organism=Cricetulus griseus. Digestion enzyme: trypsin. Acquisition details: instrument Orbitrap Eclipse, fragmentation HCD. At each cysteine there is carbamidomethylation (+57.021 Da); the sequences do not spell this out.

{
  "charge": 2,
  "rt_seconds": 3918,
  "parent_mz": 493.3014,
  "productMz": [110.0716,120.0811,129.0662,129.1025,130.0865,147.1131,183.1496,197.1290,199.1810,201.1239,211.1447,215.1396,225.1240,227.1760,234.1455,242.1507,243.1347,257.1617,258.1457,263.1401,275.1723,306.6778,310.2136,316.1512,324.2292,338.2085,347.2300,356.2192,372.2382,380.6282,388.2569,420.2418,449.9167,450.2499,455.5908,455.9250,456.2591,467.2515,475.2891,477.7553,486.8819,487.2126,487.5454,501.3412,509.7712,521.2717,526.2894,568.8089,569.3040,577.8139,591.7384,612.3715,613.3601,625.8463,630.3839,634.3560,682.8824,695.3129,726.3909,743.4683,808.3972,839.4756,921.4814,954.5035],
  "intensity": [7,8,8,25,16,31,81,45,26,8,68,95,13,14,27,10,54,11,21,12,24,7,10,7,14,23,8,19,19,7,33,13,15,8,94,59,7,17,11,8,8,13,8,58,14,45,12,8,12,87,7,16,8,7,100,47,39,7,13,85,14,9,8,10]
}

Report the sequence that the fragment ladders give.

From precursor m/z 493.3014 and charge 2+, the neutral mass comes to 984.588 Da.

y series, read from the C-terminus, beginning at water plus a proton (19.018):
y1 147.1131: +128.0953 = K
y2 275.1723: +128.0592 = Q
y3 388.2569: +113.0846 = L/I
y4 501.3412: +113.0843 = L/I
y5 630.3839: +129.0427 = E
y6 743.4683: +113.0844 = L/I
Remaining mass between the last y ion and MH+: 242.13 = a mass that would fit E + L/I, or K + N

We read the b series from the N-terminus, starting from a proton (1.007):
b2 243.1347: +242.1274 = a mass that would fit E + L/I, or K + N
b3 356.2192: +113.0845 = L/I

That gives [gap 242.1274]LELLQK; these steps do not settle the rest. Each L may be isoleucine.

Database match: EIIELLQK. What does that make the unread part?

- EI: calculated 242.127, observed 242.1274
Total: 984.586 Da calculated, 984.588 Da from the precursor.

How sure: very strong
Peaks accounted for:
129.1025,y1-H2O+
130.0865,y1-NH3+
147.1131,y1+
215.1396,a2+
225.1240,b2-H2O+
243.1347,b2+
257.1617,y2-H2O+
258.1457,y2-NH3+
275.1723,y2+
338.2085,b3-H2O+
356.2192,b3+
372.2382,y6++
388.2569,y3+
467.2515,b4-H2O+
501.3412,y4+
612.3715,y5-H2O+
613.3601,y5-NH3+
630.3839,y5+
743.4683,y6+
Looks chimeric with: IPLLSDLNHQISK (3+), giving b2+ 211.1447, y2+ 234.1455, b3+ 324.2292, y3+ 347.2300, y4+ 475.2891, y6+ 726.3909, y7+ 839.4756, y8+ 954.5035